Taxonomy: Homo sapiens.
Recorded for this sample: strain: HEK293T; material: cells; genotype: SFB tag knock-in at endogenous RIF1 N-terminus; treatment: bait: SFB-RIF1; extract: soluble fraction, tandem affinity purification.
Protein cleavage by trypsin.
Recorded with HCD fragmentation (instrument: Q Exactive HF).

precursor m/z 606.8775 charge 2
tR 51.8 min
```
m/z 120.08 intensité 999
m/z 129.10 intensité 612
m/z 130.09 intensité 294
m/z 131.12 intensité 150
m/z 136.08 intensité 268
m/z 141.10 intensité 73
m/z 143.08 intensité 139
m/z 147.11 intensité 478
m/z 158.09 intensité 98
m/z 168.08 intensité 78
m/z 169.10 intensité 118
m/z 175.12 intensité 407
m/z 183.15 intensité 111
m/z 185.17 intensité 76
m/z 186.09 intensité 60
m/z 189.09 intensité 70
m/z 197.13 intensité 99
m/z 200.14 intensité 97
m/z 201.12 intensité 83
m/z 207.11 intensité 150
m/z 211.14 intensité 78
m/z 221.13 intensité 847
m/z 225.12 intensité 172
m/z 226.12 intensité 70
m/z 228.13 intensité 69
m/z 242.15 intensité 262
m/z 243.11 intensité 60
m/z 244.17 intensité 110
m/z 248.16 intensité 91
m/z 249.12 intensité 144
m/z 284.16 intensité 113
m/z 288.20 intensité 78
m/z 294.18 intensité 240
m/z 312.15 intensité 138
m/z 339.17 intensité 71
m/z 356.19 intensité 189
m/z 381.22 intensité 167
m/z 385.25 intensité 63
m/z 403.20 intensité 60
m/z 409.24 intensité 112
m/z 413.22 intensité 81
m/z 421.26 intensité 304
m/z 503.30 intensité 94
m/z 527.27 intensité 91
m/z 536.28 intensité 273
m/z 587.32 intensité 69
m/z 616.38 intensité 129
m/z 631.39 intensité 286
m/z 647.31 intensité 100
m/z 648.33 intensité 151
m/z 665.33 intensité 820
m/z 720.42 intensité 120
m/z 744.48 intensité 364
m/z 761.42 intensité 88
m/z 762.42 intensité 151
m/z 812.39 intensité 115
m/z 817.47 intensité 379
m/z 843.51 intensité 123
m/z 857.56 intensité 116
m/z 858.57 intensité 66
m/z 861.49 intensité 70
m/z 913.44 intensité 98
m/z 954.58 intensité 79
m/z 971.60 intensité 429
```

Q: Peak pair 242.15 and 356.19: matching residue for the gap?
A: The peaks are 114.04 apart, matching asparagine (N) with residue mass 114.04.

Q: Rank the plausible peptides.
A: LQNILSQLRK
Assignment confidence: high, 99%
Competing matches: -

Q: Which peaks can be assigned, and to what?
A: y1-H2O 129.10; y1-NH3 130.09; y1 147.11; b2-NH3 225.12; b2 242.15; b3-NH3 339.17; b3 356.19; y5 631.39; y6 744.48; y7 857.56; y8-NH3 954.58; y8 971.60